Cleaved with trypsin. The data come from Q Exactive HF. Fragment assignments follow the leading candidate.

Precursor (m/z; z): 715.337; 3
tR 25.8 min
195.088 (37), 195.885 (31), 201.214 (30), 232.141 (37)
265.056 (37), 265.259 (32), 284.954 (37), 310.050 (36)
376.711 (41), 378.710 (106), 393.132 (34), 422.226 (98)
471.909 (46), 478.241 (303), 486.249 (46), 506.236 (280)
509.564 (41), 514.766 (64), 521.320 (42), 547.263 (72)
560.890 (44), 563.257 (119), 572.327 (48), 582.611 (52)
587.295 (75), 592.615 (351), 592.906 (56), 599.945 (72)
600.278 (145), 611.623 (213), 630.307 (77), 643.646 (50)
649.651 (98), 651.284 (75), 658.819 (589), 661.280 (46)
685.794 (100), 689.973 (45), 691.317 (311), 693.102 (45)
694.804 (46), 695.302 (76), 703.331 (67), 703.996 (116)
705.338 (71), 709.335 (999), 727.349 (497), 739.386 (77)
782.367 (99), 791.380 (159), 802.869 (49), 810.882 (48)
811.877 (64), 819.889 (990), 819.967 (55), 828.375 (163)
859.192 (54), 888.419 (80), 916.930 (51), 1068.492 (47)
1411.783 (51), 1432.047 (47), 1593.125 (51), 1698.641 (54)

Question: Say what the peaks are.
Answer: 232.141 (y2) | 572.327 (y5) | 378.710 (y7²⁺) | 422.226 (y8²⁺) | 514.766 (y10²⁺) | 630.307 (y13²⁺) | 658.819 (y14²⁺) | 727.349 (y15²⁺) | 791.380 (y16²⁺) | 819.889 (y17²⁺) | 888.419 (y18²⁺) | 916.930 (y19²⁺) | 611.623 (y19³⁺) | 506.236 (b5) | 563.257 (b6) | 691.317 (b7) | 828.375 (b8) | 651.284 (b14²⁺) | 694.804 (b15²⁺) | 739.386 (y7-NH3) | 782.367 (y16-H2O²⁺) | 810.882 (y17-H2O²⁺) | 685.794 (b15-H2O²⁺) | 478.241 (a5) | 709.335 (prec-H2O³⁺) | 195.088 (int(GH)) | 695.302 (b15²⁺ isotope)

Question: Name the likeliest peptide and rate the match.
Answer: (-17.03)-QSLGHGQHGSGSGQSPSPSRGR
Confidence in the match: 99%